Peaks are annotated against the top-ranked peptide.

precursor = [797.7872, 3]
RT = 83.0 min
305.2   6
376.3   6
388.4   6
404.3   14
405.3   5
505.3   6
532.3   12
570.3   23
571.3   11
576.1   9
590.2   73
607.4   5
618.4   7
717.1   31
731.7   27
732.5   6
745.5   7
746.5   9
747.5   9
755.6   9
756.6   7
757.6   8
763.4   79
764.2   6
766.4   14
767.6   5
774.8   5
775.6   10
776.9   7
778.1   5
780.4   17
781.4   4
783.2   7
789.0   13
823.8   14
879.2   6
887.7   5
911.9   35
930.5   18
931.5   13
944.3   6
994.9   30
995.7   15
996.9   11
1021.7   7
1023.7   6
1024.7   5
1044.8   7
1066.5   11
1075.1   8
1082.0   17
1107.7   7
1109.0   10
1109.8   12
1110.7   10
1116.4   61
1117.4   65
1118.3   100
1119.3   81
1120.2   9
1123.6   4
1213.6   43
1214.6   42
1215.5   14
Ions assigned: 376.3 a1 | 404.3 b1 | 405.3 b1+i | 505.3 b2 | 570.3 y5 | 571.3 y5+i | 590.2 b5^2 | 607.4 y12^2 | 618.4 b3 | 717.1 b15^3 | 731.7 b8^2 | 746.5 b4 | 823.8 y13^2 | 887.7 y14^2 | 911.9 b12^2 | 930.5 y9 | 931.5 y9+i | 944.3 y15^2 | 994.9 y16^2 | 1075.1 b15^2 | 1116.4 y11 | 1213.6 y12
First choice: [TMTpro]-VTLQK[TMTpro]PGESSGEGLRPQ
Confidence in the match: 99%
Formula: C91[13C]14H177N25[15N]4O33 | Matched intensity: 39% | Bond coverage: 9 of 16 | Peptide ends: one end was not made by the enzyme

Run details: Sample species: Homo sapiens. Conditions of this sample: strain: HEK293; material: streptavidin pulldown of cell lysate; extract: biotinylated proteins (BASU proximity labelling, streptavidin enrichment); mixed conditions: ZIKV sfRNA-BoxB or control RNA motif, Zika virus or mock infection. The digestion used trypsin. For these measurements the instrument was Q Exactive HF and fragmentation was done by CID. Expect fragment mass errors of up to 0.5 m/z.